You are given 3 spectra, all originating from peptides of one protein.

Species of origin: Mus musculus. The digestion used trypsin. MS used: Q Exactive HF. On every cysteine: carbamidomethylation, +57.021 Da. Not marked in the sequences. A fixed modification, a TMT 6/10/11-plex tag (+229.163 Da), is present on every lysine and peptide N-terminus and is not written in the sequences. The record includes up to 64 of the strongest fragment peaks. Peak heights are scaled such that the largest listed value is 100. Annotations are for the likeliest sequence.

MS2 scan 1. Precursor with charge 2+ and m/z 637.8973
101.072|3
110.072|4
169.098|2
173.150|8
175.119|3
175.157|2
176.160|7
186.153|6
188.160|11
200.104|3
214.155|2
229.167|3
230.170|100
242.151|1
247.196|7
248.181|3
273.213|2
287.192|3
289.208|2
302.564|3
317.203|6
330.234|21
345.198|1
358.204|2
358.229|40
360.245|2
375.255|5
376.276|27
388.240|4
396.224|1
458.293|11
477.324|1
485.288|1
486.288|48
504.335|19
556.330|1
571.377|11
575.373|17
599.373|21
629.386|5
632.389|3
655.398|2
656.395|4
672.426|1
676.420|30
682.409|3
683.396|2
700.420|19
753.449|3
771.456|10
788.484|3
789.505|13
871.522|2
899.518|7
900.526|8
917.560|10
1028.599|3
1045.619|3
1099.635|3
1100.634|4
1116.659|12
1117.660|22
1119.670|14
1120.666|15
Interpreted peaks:
- 376.28: y1
- 504.34: y2
- 575.37: y3
- 676.42: y4
- 789.51: y5
- 917.56: y6
- 358.23: b1
- 486.29: b2
- 599.37: b3
- 700.42: b4
- 771.46: b5
- 899.52: b6
- 682.41: b4-H2O
- 683.40: b4-NH3
- 753.45: b5-H2O
- 330.23: a1
- 458.29: a2
- 571.38: a3
- 672.43: a4
- 871.52: a6
- 629.39: precursor-NH3++
- 200.10: internal-AQ
- 214.16: internal-QI-CO
- 242.15: internal-QI
- 101.07: Q immonium
- 230.17: tag ion
- 900.53: b6 13C
Possible identities:
#1 QQITAQK, near certain, 99%

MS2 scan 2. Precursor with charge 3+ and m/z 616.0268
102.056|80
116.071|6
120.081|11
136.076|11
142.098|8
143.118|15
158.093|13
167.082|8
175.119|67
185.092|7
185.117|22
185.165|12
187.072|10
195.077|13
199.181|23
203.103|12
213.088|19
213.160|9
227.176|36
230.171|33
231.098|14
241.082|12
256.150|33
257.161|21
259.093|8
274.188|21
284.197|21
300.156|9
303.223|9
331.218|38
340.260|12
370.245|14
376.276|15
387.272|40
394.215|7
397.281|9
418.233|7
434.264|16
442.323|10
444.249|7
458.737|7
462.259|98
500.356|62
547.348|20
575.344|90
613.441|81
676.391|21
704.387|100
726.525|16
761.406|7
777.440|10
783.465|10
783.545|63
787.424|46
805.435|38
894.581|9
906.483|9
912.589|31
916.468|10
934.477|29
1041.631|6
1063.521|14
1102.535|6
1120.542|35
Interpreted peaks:
- 175.12: y1
- 274.19: y2
- 387.27: y3
- 500.36: y4
- 613.44: y5
- 726.53: y6
- 783.55: y7
- 912.59: y8
- 1041.63: y9
- 331.22: b1
- 462.26: b2
- 575.34: b3
- 704.39: b4
- 805.44: b5
- 934.48: b6
- 1063.52: b7
- 1120.54: b8
- 158.09: y1-NH3
- 257.16: y2-NH3
- 370.25: y3-NH3
- 894.58: y8-H2O
- 444.25: b2-H2O
- 787.42: b5-H2O
- 916.47: b6-H2O
- 1102.54: b8-H2O
- 303.22: a1
- 434.26: a2
- 547.35: a3
- 676.39: a4
- 777.44: a5
- 906.48: a6
- 185.17: internal-LV-CO
- 187.07: internal-EG
- 199.18: internal-IL-CO
- 203.10: internal-ET-CO
- 213.09: internal-ET-H2O
- 213.16: internal-LV
- 227.18: internal-IL
- 231.10: internal-ET
- 241.08: internal-EE-H2O
- 259.09: internal-EE
- 284.20: internal-GIL
- 300.16: internal-EGI
- 340.26: internal-ILL
- 397.28: internal-GILL
- 102.06: E immonium
- 230.17: tag ion
Possible identities:
#1 TMLETEEGILLLVR, near certain, 99%

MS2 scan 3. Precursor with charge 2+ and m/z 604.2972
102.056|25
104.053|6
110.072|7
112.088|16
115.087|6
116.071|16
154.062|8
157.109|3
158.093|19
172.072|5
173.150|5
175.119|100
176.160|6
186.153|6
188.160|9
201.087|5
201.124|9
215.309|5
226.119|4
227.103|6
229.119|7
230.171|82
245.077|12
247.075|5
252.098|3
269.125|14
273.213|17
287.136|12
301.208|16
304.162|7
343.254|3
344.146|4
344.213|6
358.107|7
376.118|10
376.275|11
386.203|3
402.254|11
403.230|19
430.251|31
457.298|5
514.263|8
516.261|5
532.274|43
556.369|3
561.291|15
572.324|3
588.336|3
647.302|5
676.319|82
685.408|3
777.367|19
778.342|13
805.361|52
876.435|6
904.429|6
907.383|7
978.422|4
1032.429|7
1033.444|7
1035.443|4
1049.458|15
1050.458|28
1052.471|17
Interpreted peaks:
- 175.12: y1
- 304.16: y2
- 403.23: y3
- 532.27: y4
- 647.30: y5
- 778.34: y6
- 907.38: y7
- 301.21: b1
- 430.25: b2
- 561.29: b3
- 676.32: b4
- 805.36: b5
- 904.43: b6
- 157.11: y1-H2O
- 158.09: y1-NH3
- 287.14: y2-NH3
- 386.20: y3-NH3
- 514.26: y4-H2O
- 273.21: a1
- 402.25: a2
- 777.37: a5
- 876.44: a6
- 201.12: internal-EV-CO
- 229.12: internal-EV
- 245.08: internal-DE
- 247.08: internal-MD
- 344.15: internal-DEV
- 358.11: internal-EMD-H2O
- 376.12: internal-EMD
- 102.06: E immonium
- 104.05: M immonium
- 112.09: R-NH3 immonium
- 230.17: tag ion
Possible identities:
#1 AEMDEVER, near certain, 99%

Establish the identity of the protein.
Protein diaphanous homolog 1 (Diaph1, O08808).

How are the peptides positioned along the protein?
TMLETEEGILLLVR (224-237), AEMDEVER (278-285), QQITAQK (519-525).

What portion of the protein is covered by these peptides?
A total of 29 of 1255 residues (2%).